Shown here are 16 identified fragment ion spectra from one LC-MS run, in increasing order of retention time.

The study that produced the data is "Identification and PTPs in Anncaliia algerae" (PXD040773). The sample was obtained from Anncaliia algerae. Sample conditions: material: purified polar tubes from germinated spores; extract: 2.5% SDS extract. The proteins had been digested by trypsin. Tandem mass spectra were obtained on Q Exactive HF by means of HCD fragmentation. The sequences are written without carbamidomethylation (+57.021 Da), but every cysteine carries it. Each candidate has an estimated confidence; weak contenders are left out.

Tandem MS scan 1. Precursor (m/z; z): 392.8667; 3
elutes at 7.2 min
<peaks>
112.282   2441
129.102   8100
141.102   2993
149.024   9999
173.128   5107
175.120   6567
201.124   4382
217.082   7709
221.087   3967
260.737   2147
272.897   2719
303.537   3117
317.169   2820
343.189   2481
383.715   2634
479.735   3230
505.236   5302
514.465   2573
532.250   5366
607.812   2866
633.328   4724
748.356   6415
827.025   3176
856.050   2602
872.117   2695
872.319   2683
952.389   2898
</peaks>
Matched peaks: 175.120 is y1 | 505.236 is y4 | 633.328 is y5 | 317.169 is y5^2 | 748.356 is y6 | 532.250 is y9^2 | 201.124 is b2 | 479.735 is y8-H2O^2 | 173.128 is a2
Likeliest peptide: LSEVDKSNER
ID confidence: high, 99%
Next best: n/a
Chemical formula: C47H81N15O20; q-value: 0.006; Protein's organism: Anncaliia algerae

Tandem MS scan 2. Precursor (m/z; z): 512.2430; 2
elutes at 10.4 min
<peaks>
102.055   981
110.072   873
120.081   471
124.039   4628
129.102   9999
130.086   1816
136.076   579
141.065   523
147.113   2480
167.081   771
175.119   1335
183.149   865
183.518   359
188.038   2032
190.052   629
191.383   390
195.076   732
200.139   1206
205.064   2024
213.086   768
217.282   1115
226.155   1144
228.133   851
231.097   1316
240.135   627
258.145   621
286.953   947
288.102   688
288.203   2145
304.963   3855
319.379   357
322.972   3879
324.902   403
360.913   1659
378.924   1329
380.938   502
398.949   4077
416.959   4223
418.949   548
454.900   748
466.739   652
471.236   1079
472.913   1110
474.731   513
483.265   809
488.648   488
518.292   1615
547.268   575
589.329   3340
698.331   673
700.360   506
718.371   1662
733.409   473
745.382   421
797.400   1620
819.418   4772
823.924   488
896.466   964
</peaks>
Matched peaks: 175.119 is y1 | 288.203 is y2 | 518.292 is y4 | 589.329 is y5 | 718.371 is y6 | 819.418 is y7 | 205.064 is b2 | 700.360 is y6-H2O | 141.065 is b2-CH4SO | 288.102 is b3-H2O | 102.055 is imm(E)
Likeliest peptide: GM[Oxidation]TEATELR
ID confidence: high, 99%
Next best: n/a
Chemical formula: C40H70N12O17S; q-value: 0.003; Protein's organism: Anncaliia algerae

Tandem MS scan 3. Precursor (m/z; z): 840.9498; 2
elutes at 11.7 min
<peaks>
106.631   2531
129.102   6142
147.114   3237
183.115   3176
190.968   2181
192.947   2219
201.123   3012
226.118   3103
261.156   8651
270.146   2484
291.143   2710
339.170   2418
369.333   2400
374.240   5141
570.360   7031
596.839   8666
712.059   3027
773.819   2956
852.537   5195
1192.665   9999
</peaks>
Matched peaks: 147.114 is y1 | 261.156 is y2 | 374.240 is y3 | 570.360 is y5 | 852.537 is y8 | 1192.665 is y11 | 596.839 is y11^2 | 201.123 is b2 | 129.102 is y1-H2O | 183.115 is b2-H2O | 270.146 is b3-H2O
Likeliest peptide: LSSSNPNEGPKPVLNK
ID confidence: fairly high, 90%
Next best: n/a
Chemical formula: C72H121N21O25; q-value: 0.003; Protein's organism: Anncaliia algerae

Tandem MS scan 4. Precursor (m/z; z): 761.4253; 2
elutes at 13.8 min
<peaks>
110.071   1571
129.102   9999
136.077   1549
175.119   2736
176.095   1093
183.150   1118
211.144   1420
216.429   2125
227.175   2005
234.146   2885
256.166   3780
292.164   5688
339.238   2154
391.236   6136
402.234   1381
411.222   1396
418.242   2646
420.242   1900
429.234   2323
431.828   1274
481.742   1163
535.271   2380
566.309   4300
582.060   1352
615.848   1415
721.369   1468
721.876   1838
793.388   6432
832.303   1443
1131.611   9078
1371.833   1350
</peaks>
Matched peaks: 175.119 is y1 | 418.242 is y3 | 793.388 is y6 | 1131.611 is y9 | 566.309 is y9^2 | 615.848 is y10^2 | 292.164 is b2 | 391.236 is b3 | 183.150 is internal PL-CO | 211.144 is internal PL | 339.238 is internal PLK | 136.077 is imm(Y)
Likeliest peptide: YKVPLKPYDKDR
ID confidence: fairly high, 90%
Next best: n/a
Chemical formula: C71H112N18O19; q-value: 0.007; Protein's organism: Anncaliia algerae

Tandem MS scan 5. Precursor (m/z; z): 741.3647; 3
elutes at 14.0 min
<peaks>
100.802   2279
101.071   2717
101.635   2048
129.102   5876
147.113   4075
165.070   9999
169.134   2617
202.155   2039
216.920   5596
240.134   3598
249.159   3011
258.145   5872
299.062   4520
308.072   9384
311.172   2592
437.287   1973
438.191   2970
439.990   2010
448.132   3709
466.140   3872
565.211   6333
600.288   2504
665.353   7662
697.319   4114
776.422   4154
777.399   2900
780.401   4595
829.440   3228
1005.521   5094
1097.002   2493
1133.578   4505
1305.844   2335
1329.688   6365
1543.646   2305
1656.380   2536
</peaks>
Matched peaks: 147.113 is y1 | 1005.521 is y9 | 1133.578 is y10 | 1329.688 is y12 | 665.353 is y12^2 | 829.440 is y16^2 | 308.072 is b2 | 466.140 is b4 | 565.211 is b5 | 129.102 is y1-H2O | 258.145 is y2-H2O | 448.132 is b4-H2O | 101.071 is imm(Q)
Likeliest peptide: M[Oxidation]CSAVVASAPVQTQAATKEEK
ID confidence: fairly high, 90%
Next best: n/a
Chemical formula: C91H156N26O34S2; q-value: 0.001; Protein's organism: Anncaliia algerae

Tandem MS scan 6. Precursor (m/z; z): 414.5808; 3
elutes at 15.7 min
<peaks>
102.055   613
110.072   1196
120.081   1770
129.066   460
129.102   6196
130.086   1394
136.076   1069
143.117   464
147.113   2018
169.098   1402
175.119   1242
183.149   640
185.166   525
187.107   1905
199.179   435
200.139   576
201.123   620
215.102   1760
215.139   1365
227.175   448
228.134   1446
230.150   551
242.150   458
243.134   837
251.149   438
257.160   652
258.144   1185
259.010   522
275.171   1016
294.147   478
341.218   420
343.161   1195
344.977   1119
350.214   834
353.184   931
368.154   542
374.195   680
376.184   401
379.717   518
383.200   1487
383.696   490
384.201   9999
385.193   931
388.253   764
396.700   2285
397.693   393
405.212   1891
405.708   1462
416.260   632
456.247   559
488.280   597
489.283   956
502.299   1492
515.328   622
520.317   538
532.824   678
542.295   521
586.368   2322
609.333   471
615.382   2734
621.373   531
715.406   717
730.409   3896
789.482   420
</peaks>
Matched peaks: 147.113 is y1 | 294.147 is y2 | 520.317 is y4 | 609.333 is b5 | 129.102 is y1-H2O | 130.086 is y1-NH3 | 230.150 is y2-CH4SO | 102.055 is imm(E) | 110.072 is imm(H)
Likeliest peptide: IKTEHILLM[Oxidation]K
ID confidence: fairly high, 90%
Next best: n/a
Chemical formula: C56H100N14O15S; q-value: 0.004; Protein's organism: Anncaliia algerae

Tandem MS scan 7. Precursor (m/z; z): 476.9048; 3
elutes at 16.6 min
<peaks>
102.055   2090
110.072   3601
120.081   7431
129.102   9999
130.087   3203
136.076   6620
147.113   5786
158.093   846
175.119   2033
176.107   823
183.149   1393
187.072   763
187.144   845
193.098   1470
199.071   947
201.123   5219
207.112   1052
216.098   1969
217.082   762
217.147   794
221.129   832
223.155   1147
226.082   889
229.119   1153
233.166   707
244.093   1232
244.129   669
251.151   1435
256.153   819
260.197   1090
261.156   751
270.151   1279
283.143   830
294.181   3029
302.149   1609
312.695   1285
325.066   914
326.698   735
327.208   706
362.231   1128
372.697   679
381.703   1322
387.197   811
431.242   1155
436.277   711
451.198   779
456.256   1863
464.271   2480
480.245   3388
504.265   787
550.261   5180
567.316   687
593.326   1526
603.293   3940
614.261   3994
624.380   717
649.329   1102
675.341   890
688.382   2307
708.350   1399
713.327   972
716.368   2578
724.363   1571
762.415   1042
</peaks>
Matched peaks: 175.119 is y1 | 451.198 is y3 | 614.261 is y4 | 713.327 is y5 | 456.256 is b4 | 603.293 is b5 | 302.149 is b5^2 | 716.368 is b6 | 158.093 is y1-NH3 | 387.197 is y3-CH4SO | 550.261 is y4-CH4SO | 649.329 is y5-CH4SO | 762.415 is y6-CH4SO | 688.382 is a6 | 102.055 is imm(E) | 136.076 is imm(Y)
Likeliest peptide: IRDAM[Oxidation]LVYM[Oxidation]ER
ID confidence: high, 98%
Next best: n/a
Chemical formula: C60H101N17O19S2; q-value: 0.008; Protein's organism: Anncaliia algerae

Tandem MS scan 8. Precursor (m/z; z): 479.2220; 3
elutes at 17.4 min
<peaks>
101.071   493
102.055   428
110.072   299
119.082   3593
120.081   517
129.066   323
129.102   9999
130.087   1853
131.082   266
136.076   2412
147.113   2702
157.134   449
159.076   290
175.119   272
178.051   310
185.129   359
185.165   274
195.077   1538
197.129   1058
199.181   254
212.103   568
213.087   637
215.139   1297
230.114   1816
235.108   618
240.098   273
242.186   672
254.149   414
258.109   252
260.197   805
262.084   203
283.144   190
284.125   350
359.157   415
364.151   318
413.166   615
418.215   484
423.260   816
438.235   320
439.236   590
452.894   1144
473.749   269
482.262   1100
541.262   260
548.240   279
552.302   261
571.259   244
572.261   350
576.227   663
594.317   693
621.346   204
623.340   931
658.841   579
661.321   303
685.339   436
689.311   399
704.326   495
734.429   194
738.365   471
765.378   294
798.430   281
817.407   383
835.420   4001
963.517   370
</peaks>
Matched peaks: 147.113 is y1 | 438.235 is y3 | 704.326 is y5 | 817.407 is y6 | 129.102 is y1-H2O | 130.087 is y1-NH3 | 102.055 is a1 | 215.139 is a2 | 101.071 is imm(Q) | 110.072 is imm(H) | 136.076 is imm(Y)
Likeliest peptide: EITCDLEHYQK
ID confidence: fairly high, 90%
Next best: n/a
Chemical formula: C61H94N16O22S; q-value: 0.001; Protein's organism: Anncaliia algerae

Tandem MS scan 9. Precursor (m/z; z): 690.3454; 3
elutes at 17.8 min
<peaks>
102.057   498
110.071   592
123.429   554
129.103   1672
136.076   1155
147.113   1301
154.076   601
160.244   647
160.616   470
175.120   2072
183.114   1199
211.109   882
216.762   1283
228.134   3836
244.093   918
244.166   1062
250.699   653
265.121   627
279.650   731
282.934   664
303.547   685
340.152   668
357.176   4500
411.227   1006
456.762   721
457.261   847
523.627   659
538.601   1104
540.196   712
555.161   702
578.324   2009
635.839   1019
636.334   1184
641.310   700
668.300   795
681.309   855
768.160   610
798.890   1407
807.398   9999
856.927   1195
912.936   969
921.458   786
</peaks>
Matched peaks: 175.120 is y1 | 456.762 is y7^2 | 578.324 is y9^2 | 635.839 is y10^2 | 807.398 is y13^2 | 856.927 is y14^2 | 921.458 is y15^2 | 228.134 is b2 | 357.176 is b3 | 798.890 is y13-NH3^2 | 912.936 is y15-NH3^2 | 211.109 is b2-NH3 | 340.152 is b3-NH3 | 244.093 is internal NE | 110.071 is imm(H) | 136.076 is imm(Y)
Likeliest peptide: LNEVPMDDKDRPYHIAR
ID confidence: fairly high, 90%
Next best: n/a
Chemical formula: C89H141N27O28S; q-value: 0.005; Protein's organism: Anncaliia algerae

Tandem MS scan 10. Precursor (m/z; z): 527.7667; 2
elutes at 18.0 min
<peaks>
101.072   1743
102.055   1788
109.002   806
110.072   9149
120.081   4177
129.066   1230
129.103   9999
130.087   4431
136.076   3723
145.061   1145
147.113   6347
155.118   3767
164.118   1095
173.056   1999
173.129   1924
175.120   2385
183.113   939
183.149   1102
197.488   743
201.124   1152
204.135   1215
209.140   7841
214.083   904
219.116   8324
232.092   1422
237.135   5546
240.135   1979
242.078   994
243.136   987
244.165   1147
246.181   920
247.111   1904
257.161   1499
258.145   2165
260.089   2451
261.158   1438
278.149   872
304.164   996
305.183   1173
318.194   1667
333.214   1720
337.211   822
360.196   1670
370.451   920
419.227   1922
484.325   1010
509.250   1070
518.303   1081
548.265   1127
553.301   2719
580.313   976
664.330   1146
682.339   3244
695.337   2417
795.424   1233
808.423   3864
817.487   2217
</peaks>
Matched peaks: 147.113 is y1 | 204.135 is y2 | 305.183 is y3 | 419.227 is y4 | 548.265 is y5 | 695.337 is y6 | 808.423 is y7 | 247.111 is b2 | 360.196 is b3 | 129.103 is y1-H2O | 130.087 is y1-NH3 | 183.113 is b2-CH4SO | 219.116 is a2 | 102.055 is imm(E) | 120.081 is imm(F)
Likeliest peptide: M[Oxidation]VLFENTGK
ID confidence: high, 99%
Next best: n/a
Chemical formula: C46H75N11O15S; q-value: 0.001; Protein's organism: Anncaliia algerae

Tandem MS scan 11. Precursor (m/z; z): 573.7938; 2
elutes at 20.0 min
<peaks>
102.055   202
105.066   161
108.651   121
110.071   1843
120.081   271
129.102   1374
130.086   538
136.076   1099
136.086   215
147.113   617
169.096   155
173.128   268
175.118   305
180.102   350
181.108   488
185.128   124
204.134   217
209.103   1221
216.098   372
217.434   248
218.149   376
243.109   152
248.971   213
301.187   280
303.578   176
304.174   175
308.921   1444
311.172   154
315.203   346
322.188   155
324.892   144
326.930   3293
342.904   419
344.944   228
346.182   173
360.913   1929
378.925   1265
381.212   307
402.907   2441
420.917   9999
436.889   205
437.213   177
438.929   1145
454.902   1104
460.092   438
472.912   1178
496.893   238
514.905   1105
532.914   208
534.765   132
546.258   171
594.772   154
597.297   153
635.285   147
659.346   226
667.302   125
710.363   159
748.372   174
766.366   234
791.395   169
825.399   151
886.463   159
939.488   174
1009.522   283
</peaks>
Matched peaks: 147.113 is y1 | 218.149 is y2 | 315.203 is y3 | 791.395 is y7 | 243.109 is b2 | 129.102 is y1-H2O | 130.086 is y1-NH3 | 886.463 is y8-H2O | 667.302 is b6-H2O | 102.055 is imm(E) | 120.081 is imm(F)
Likeliest peptide: QNLAEEFPAK
ID confidence: fairly high, 90%
Next best: n/a
Chemical formula: C51H79N13O17; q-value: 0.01; Protein's organism: Anncaliia algerae

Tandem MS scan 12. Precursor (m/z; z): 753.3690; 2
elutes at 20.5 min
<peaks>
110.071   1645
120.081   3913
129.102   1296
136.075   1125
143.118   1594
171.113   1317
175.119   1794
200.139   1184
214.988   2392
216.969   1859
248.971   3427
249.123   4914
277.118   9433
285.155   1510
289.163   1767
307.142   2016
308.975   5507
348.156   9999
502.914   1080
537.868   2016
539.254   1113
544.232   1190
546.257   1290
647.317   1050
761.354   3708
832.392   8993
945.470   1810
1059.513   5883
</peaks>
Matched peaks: 175.119 is y1 | 289.163 is y2 | 546.257 is y4 | 647.317 is y5 | 761.354 is y6 | 832.392 is y7 | 945.470 is y8 | 1059.513 is y9 | 277.118 is b2 | 348.156 is b3 | 544.232 is b5-NH3 | 249.123 is a2 | 143.118 is internal AV-CO | 171.113 is internal AV | 285.155 is internal AVN | 120.081 is imm(F)
Likeliest peptide: FEAVNIANTQENR
ID confidence: high, 99%
Next best: n/a
Chemical formula: C63H100N20O23; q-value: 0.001; Protein's organism: Anncaliia algerae

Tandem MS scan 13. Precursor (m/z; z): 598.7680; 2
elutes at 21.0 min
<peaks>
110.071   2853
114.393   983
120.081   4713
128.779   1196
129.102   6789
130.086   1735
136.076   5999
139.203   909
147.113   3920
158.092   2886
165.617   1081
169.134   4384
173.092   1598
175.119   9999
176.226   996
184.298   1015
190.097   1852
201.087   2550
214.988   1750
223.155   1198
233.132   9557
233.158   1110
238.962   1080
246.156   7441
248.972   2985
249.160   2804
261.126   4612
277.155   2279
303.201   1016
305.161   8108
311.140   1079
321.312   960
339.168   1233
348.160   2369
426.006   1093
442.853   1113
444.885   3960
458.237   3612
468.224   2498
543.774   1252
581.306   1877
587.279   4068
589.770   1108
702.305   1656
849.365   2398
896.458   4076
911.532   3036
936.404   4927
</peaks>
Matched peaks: 175.119 is y1 | 246.156 is y2 | 458.237 is y4 | 587.279 is y5 | 702.305 is y6 | 849.365 is y7 | 936.404 is y8 | 261.126 is b2 | 348.160 is b3 | 158.092 is y1-NH3 | 233.132 is a2 | 120.081 is imm(F)
Likeliest peptide: M[Oxidation]LSFDEPDAR
ID confidence: high, 99%
Next best: n/a
Chemical formula: C50H77N13O19S; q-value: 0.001; Protein's organism: Anncaliia algerae

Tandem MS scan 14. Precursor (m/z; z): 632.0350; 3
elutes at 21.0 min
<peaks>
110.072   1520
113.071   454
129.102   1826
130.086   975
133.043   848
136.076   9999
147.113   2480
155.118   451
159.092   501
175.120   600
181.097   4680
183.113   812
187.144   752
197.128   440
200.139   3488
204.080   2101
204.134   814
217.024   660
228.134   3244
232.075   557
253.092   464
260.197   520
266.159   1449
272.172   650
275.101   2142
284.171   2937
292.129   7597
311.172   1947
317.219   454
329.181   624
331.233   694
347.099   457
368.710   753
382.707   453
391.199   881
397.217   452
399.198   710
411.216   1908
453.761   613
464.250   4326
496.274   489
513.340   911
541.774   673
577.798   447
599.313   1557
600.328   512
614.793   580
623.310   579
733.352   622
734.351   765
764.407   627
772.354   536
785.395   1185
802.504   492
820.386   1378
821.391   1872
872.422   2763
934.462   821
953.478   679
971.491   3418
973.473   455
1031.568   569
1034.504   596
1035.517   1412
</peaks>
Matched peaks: 147.113 is y1 | 204.134 is y2 | 317.219 is y3 | 513.340 is y5 | 764.407 is b6 | 382.707 is b6^2 | 411.216 is b7^2 | 496.274 is b9^2 | 577.798 is b10^2 | 129.102 is y1-H2O | 130.086 is y1-NH3 | 228.134 is internal GIG | 391.199 is internal GIGY | 110.072 is imm(H) | 136.076 is imm(Y)
Likeliest peptide: ILRDEHGIGYVKPVLGK
ID confidence: high, 99%
Next best: n/a
Chemical formula: C87H144N24O23; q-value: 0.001; Protein's organism: Anncaliia algerae

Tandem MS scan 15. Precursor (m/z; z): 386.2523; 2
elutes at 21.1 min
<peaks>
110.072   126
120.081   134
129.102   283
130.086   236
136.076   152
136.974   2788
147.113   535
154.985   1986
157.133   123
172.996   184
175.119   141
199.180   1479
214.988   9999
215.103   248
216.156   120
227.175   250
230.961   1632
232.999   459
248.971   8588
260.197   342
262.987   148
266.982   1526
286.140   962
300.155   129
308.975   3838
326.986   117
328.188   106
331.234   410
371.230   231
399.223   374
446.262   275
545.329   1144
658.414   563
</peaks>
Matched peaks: 147.113 is y1 | 260.197 is y2 | 331.234 is y3 | 446.262 is y4 | 545.329 is y5 | 658.414 is y6 | 227.175 is b2 | 129.102 is y1-H2O | 130.086 is y1-NH3 | 199.180 is a2
Likeliest peptide: IIVDAIK
ID confidence: fairly high, 90%
Next best: n/a
Chemical formula: C36H66N8O10; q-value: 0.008

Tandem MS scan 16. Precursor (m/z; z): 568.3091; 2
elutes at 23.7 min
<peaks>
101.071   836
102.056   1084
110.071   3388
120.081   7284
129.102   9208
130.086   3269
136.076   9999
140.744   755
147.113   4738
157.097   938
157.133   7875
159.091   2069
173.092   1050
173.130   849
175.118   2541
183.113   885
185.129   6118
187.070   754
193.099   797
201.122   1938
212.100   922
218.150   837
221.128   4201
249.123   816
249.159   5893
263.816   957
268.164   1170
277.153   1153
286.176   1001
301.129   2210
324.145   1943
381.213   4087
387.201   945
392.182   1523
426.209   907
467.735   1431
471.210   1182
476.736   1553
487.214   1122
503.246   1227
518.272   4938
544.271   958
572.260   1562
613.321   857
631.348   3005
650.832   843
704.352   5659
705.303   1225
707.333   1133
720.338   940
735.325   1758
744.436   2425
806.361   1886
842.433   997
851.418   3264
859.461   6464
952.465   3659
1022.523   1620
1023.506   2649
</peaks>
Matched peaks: 175.118 is y1 | 631.348 is y5 | 744.436 is y6 | 859.461 is y7 | 1022.523 is y8 | 277.153 is b2 | 392.182 is b3 | 842.433 is y7-NH3 | 503.246 is y8-NH3^2 | 249.159 is a2 | 101.071 is imm(Q) | 136.076 is imm(Y)
Likeliest peptide: LYDLNTQIR
ID confidence: high, 98%
Next best: n/a
Chemical formula: C50H82N14O16; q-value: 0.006; Protein's organism: Anncaliia algerae